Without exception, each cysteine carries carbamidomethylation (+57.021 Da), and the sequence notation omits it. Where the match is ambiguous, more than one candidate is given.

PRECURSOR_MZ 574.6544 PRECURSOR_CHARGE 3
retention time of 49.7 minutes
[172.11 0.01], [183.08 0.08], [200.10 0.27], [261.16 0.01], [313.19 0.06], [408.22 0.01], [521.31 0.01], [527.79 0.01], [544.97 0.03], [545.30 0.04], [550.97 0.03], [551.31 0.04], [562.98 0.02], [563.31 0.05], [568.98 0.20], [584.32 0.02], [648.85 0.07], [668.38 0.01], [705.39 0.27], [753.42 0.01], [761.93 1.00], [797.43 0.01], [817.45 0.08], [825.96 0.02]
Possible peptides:
* AQLLELEKEFLFNK	99%
Share of listed intensity explained: 94% | Measured neutral mass: 1720.941 Da | Residues the ladder does not order: L6-E9, N13-K14
Peak assignments: 761.93 = y12^2; 705.39 = y11^2; 200.10 = b2; 568.98 = precursor-17^3; 183.08 = b2-17; 817.45 = y13-17^2; 648.85 = y10^2; 313.19 = b3; 551.31 = y13^3 13C; 550.97 = y13^3; 825.96 = y13^2; 584.32 = y9^2; 521.31 = y4; 408.22 = y3; 668.38 = y5; 527.79 = b9^2; 172.11 = a2; 753.42 = y12-17^2; 261.16 = y2

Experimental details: Sample conditions: run type: standard. Peptide fragmentation: HCD. Material: synthetic peptides.